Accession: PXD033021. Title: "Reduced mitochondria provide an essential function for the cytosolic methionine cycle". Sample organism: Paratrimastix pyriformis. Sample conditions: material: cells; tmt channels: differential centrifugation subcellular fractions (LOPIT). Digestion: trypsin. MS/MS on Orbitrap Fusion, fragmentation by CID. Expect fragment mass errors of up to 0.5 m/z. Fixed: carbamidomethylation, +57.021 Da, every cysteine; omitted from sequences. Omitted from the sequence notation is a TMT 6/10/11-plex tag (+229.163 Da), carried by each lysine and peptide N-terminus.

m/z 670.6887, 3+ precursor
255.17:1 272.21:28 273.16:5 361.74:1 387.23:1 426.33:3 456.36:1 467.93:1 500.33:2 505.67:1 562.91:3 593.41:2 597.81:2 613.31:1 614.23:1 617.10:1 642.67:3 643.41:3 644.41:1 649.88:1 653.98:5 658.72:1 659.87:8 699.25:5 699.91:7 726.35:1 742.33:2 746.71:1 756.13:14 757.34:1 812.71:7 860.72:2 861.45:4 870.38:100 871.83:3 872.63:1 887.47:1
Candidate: LLHEETGDCLLLDPR, 99%
Elemental formula: C84[13C]4H145N22[15N]O28S; Calculated mass: 2009.0455 Da; Explained intensity: 71%; Backbone bonds with an ion: 7 of 14; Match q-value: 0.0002; Organism: Paratrimastix pyriformis; Neutral mass: 2009.044 Da; Order not shown by the fragments: L1-H3, T6-D8, C9-L10, P14-R15
Fragment annotation: y2 (272.21), b5^2 (426.33), b8^2 (562.91), b3 (593.41), b10^2 (699.25), b11^2 (756.13), b12^2 (812.71), b13^2 (870.38)